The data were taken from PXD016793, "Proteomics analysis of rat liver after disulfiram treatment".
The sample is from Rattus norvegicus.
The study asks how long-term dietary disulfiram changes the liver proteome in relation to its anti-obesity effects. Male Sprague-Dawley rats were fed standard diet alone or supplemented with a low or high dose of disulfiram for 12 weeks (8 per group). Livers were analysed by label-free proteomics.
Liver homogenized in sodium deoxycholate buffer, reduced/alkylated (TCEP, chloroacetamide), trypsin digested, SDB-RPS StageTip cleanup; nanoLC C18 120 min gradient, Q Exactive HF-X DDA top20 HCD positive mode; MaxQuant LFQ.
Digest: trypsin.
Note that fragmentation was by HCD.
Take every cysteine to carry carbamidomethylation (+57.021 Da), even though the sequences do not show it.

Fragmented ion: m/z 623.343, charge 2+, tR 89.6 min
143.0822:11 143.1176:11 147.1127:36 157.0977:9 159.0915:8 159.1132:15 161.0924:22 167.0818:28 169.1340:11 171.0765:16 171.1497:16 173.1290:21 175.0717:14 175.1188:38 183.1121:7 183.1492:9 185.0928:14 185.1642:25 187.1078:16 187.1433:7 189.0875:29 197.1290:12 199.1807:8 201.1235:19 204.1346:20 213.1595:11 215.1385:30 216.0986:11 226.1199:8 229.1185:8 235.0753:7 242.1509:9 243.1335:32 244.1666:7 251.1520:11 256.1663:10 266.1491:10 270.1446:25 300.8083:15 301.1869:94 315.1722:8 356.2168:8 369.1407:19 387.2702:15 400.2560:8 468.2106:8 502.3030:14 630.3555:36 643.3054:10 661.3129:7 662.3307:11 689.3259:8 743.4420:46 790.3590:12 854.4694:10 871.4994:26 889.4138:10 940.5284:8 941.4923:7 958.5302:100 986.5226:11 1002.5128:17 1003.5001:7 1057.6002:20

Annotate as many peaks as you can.
mz,ion
175.1188,y1 +R
387.2702,y3 +IV
502.3030,y4 +D
630.3555,y5 +Q
743.4420,y6 +L
871.4994,y7 +Q
958.5302,y8 +S
1057.6002,y9 +V
189.0875,b2 +TS
854.4694,y7-NH3
940.5284,y8-H2O
171.0765,b2-H2O
270.1446,b3-H2O
161.0924,a2

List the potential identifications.
TSVSQLQDIVR
Estimated probability: 99%

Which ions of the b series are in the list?
b2.

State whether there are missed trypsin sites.
No.

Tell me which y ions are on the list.
y1, y3, y4, y5, y6, y7, y8 and y9.